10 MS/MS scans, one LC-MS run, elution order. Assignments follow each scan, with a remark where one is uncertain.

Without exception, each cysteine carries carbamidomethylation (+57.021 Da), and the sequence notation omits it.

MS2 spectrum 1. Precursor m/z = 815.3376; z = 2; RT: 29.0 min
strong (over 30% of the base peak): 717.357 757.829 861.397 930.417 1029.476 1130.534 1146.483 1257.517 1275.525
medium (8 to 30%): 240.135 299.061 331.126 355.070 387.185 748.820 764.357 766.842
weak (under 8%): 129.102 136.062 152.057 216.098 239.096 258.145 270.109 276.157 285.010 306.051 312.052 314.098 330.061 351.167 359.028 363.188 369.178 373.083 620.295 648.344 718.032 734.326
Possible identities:
- SQDATVS(ph)PGSEQSEK, 99%
Modified residues: phosphorylation on S7; Explained intensity: 38%; From protein: Zinc finger C3HC-type protein 1 (Zc3hc1, Q80YV2); Protein positions: 328-342; Organism: Mus musculus; Neutral mass: 1628.661 Da
Explained peaks: 861.397 [y8]; 1029.476 [y10-H3PO4]; 1130.534 [y11-H3PO4]; 930.417 [y9-H3PO4]; 331.126 [b3]; 387.185 [int. DATV]; 620.295 [y5]; 216.098 [b2]; 258.145 [y2-H2O]; 129.102 [y1-H2O]; 363.188 [y3]; 276.157 [y2]; 314.098 [b3-NH3]

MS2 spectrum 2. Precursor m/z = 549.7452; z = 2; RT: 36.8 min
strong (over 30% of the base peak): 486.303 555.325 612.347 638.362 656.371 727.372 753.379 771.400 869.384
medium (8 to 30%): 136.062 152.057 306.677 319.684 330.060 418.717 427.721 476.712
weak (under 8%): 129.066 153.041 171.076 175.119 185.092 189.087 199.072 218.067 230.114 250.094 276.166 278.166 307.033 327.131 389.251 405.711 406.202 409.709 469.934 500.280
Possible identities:
- GATDTS(ph)PLTR, 99%
Modified residues: phosphorylation on S6; Explained intensity: 54%; From protein: Kinesin-like protein KIF21B (Kif21b, Q9QXL1); Protein positions: 1212-1221; Organism: Mus musculus; Neutral mass: 1097.476 Da
Explained peaks: 486.303 [y4]; 656.371 [y6-H3PO4]; 771.400 [y7-H3PO4]; 555.325 [y5-H3PO4]; 869.384 [y7]; 476.712 [y8-H2O(2+)]; 276.166 [y2]; 175.119 [y1]; 389.251 [y3]; 230.114 [b3]; 327.131 [b4-H2O]; 129.066 [b2]; 278.166 [y5-H3PO4(2+)]

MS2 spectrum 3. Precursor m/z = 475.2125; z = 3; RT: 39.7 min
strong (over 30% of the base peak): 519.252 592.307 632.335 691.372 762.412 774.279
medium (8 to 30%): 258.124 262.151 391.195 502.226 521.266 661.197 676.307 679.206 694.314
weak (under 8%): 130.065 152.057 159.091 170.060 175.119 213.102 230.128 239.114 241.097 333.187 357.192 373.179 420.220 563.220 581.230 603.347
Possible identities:
- THS(ph)EGSLLQESR, 95%
Modified residues: phosphorylation on S3; Explained intensity: 45%; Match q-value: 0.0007; From protein: Regulator of G-protein signaling 3 (Rgs3, Q9DC04); Protein positions: 710-721; Organism: Mus musculus; Neutral mass: 1422.616 Da
Explained peaks: 519.252 [y4]; 632.335 [y5]; 774.279 [b7-H2O]; 661.197 [b6-H2O]; 502.226 [y4-NH3]; 391.195 [y3]; 694.314 [b7-H3PO4]; 679.206 [b6]; 262.151 [y2]; 581.230 [b6-H3PO4]; 239.114 [b2]; 373.179 [y3-H2O]; 175.119 [y1]

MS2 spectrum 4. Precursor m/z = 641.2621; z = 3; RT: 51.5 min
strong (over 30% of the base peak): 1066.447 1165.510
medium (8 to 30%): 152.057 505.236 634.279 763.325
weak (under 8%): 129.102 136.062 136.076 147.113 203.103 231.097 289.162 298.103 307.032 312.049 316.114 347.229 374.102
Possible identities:
- TEEGEIVYS(ph)AEESENR, 90%
Modified residues: phosphorylation on S9; Explained intensity: 84%; From protein: Heterogeneous nuclear ribonucleoprotein L-like (Hnrnpll, Q921F4); Protein positions: 29-44; Organism: Mus musculus; Neutral mass: 1920.764 Da
Explained peaks: 1066.447 [y9-H3PO4]; 1165.510 [y10-H3PO4]; 634.279 [y5]; 763.325 [y6]; 505.236 [y4]; 231.097 [b2]; 203.103 [a2]; 136.076 [immonium Y]; 289.162 [y2]; 316.114 [int. EEG]; 298.103 [int. EEG-H2O]

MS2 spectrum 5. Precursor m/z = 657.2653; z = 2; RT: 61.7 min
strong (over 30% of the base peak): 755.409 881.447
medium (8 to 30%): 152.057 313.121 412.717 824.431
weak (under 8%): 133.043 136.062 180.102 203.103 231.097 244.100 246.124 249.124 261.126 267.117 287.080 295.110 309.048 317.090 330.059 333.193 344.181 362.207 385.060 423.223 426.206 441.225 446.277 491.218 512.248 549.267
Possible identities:
- SSCGS(ph)PPDLWK, 95%
Modified residues: phosphorylation on S5; Explained intensity: 71%; From protein: Chromosome alignment-maintaining phosphoprotein 1 (Champ1, Q8K327); Protein positions: 460-470; Organism: Mus musculus; Neutral mass: 1312.516 Da
Explained peaks: 755.409 [y6]; 881.447 [y8-H3PO4]; 824.431 [y7-H3PO4]; 412.717 [y7-H3PO4(2+)]; 446.277 [y3]; 333.193 [y2]; 512.248 [int. PDLW]; 317.090 [b3-H2O]; 133.043 [immonium C(cam)]; 385.060 [int. CGS(ph)]; 441.225 [y8-H3PO4(2+)]; 423.223 [int. PPDL]

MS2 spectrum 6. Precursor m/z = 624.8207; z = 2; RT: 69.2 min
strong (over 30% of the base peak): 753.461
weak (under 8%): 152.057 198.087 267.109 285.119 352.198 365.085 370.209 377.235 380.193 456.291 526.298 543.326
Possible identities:
- S(ph)AGSIPLSPLAR, 70%
- SAGS(ph)IPLSPLAR, 20%
The peaks do not settle the modification site.
From protein: Microtubule-associated serine/threonine-protein kinase 4 (Mast4, Q811L6); Protein positions: 1368-1379; Organism: Mus musculus; Neutral mass: 1247.627 Da
Explained peaks (best match): 753.461 [y7]; 526.298 [y5-NH3]; 285.119 [b4-H3PO4]; 543.326 [y5]; 365.085 [b4-H2O]; 377.235 [y7(2+)]; 456.291 [y4]; 198.087 [b3-H3PO4]

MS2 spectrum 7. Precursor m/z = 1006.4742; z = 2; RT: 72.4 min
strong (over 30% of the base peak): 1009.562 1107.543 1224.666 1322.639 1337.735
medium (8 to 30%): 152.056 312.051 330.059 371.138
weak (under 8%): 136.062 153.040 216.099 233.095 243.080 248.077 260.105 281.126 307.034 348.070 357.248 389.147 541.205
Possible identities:
- EMQSTLSQLNLNES(ph)PIK, 90%
Modified residues: phosphorylation on S14; Explained intensity: 86%; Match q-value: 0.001; From protein: BRCA1-A complex subunit RAP80 (Uimc1, Q5U5Q9); Protein positions: 676-692; Organism: Mus musculus; Neutral mass: 2010.934 Da
Explained peaks: 1224.666 [y11-H3PO4]; 1322.639 [y11]; 1337.735 [y12-H3PO4]; 1107.543 [y9]; 1009.562 [y9-H3PO4]; 371.138 [b3-H2O]; 389.147 [b3]; 357.248 [y3]; 243.080 [b2-H2O]; 260.105 [int. MQ]; 216.099 [int. QS]; 233.095 [a2]

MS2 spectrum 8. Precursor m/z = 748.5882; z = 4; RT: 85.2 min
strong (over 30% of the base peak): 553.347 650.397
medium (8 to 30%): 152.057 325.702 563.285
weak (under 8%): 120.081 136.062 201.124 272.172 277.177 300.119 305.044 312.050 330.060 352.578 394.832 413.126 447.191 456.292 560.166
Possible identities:
- KTSFDQDS(ph)DVDIFPSDFTSEPPALPR, 10%
- KTS(ph)FDQDSDVDIFPSDFTSEPPALPR, 10%
- KTSFDQDSDVDIFPSDFTS(ph)EPPALPR, 10%
- KTSFDQDSDVDIFPS(ph)DFTSEPPALPR, 10%
The peaks do not settle the modification site.
Neutral mass: 2990.324 Da
Explained peaks (best match): 650.397 [y6]; 553.347 [y5]; 325.702 [y6(2+)]; 300.119 [int. PSD]; 456.292 [y4]; 120.081 [immonium F]; 277.177 [y5(2+)]; 272.172 [y2]

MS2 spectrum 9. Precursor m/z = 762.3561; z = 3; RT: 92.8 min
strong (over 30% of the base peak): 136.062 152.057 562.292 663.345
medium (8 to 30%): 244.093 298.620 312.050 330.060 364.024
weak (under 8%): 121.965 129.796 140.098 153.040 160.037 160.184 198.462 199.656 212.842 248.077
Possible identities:
- ENVSLLAEDLEES(ph)LTSSVGGR, 35%
- ENVS(ph)LLAEDLEESLTSSVGGR, 25%
The peaks do not settle the modification site.
Neutral mass: 2284.046 Da
Explained peaks (best match): 663.345 [y7]; 562.292 [y6]; 244.093 [b2]

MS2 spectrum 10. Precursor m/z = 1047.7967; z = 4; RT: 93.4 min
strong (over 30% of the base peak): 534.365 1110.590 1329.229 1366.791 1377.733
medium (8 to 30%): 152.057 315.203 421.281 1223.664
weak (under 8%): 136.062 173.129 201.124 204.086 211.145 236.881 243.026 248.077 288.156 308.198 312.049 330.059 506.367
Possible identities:
- TVSLCLEPPLIIPPSS(ph)PSPPLPTHIPPEPPRS(ph)PLVPAK, 25%
- TVSLCLEPPLIIPPSSPS(ph)PPLPTHIPPEPPRS(ph)PLVPAK, 25%
- TVSLCLEPPLIIPPS(ph)SPSPPLPTHIPPEPPRS(ph)PLVPAK, 5%
The peaks do not settle the modification site.
Neutral mass: 4187.158 Da
Explained peaks (best match): 1377.733 [y26-H3PO4(2+)]; 1366.791 [y13-H3PO4]; 1110.590 [b10]; 534.365 [int. PPLII]; 1223.664 [b11]; 421.281 [int. PPLI]; 315.203 [y3]; 308.198 [int. PPL]; 201.124 [b2]; 211.145 [int. PL]; 288.156 [b3]; 173.129 [a2]

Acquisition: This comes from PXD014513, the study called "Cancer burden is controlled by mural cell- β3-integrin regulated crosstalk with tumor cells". The sample was obtained from Mus musculus. The study asks how beta3-integrin on mural cells (pericytes) controls paracrine crosstalk with tumor cells. Phosphoproteomes were compared between wild-type and beta3-integrin-null pericytes, and between B16F0 melanoma cells treated for 24 hours with conditioned medium from wild-type or beta3-integrin-null pericytes. Conditions of this sample: extract: TiO2 phosphopeptide enrichment. Digested with trypsin. MS used: Q Exactive Plus.